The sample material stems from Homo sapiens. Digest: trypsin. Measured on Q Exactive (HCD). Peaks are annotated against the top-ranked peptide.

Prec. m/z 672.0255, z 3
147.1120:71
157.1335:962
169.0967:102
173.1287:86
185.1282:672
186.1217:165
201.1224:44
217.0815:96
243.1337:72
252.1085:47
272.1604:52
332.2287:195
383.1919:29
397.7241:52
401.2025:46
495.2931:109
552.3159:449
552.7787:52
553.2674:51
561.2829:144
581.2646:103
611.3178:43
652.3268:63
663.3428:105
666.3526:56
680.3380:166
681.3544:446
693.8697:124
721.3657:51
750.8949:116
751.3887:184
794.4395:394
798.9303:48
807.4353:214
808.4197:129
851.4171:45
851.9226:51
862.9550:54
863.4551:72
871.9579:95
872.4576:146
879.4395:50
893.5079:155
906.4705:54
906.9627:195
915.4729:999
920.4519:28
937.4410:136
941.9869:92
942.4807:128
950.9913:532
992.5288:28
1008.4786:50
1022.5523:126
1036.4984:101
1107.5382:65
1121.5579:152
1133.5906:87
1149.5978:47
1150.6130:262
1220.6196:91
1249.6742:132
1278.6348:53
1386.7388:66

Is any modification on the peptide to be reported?
Yes, the following: carbamidomethylation on K16.

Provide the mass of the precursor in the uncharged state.
Neutral mass = 3 × (m/z − 1.00728) = 2013.055 Da.

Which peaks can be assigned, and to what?
y15(2+)	915.4729
a2	157.1335
b2	185.1282
y16(2+)	950.9913
y4	552.3159
y5	681.3544
y6	794.4395
y9	1150.6130
y13(2+)	807.4353
y15-NH3(2+)	906.9627
y2	332.2287
b14-H2O(2+)	751.3887
y7	893.5079
b10	1121.5579
y14(2+) M+1	872.4576
b10(2+)	561.2829
y10	1249.6742
y16-NH3(2+)	942.4807
y8	1022.5523
y11(2+)	693.8697
y12(2+)	750.8949
y3	495.2931
y5-H2O	663.3428
SE internal	217.0815
y14(2+)	871.9579
y16-H2O(2+)	941.9869
b11	1220.6196
y9-NH3	1133.5906
y14-H2O(2+) M+1	863.4551
EL internal	243.1337
y1	147.1120
y11	1386.7388
prec-NH3(3+)	666.3526
y15-H2O(2+)	906.4705
y14-H2O(2+)	862.9550
y6(2+)	397.7241
b3	272.1604
NH internal	252.1085
b4	401.2025

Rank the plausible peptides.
{"LASELNHVQEVLEGYK(+57.02)K": "85%"}

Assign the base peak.
The peak at m/z 915.4729 is the ion y15(2+), which here means the last 15 residues (SELNHVQEVLEGYKK), charge 2+.

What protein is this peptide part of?
Keratin, type II cuticular Hb3 (KRT83, P78385), residues 181 to 197 (other genes whose proteins hold it: 4).

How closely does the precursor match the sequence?
The calculated value is m/z 672.0250, and the resulting error is +0.8 ppm.

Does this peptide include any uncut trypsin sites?
No site was missed.